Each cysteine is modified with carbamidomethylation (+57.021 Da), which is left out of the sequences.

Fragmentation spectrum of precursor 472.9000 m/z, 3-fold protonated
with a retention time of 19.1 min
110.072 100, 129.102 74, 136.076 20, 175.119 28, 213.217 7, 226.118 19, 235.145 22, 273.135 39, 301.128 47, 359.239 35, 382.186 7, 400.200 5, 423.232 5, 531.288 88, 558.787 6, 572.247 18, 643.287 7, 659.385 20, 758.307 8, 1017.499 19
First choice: HYVGDADKGDAIR
Probability correct: 99%
Other possibilities: none
Theoretical neutral mass: 1415.6793 Da
Mass error: -0.8 ppm
Share of listed intensity explained: 79%
Backbone bonds with an ion: 8 of 12
Assigned peaks: 175.119 = y(1); 359.239 = y(3); 531.288 = y(5); 659.385 = y(6); 423.232 = y(8)(2+); 1017.499 = y(10); 558.787 = y(11)(2+); 301.128 = b(2); 400.200 = b(3); 572.247 = b(5); 643.287 = b(6); 758.307 = b(7); 382.186 = b(3)-H2O; 273.135 = a(2); 110.072 = imm(H); 136.076 = imm(Y)

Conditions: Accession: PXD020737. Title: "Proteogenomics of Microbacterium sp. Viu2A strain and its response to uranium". In terms of species, the sample is from Microbacterium sp. Sample details: strain: Viu2A. The digesting enzyme was trypsin. Acquisition instrument: Q Exactive HF.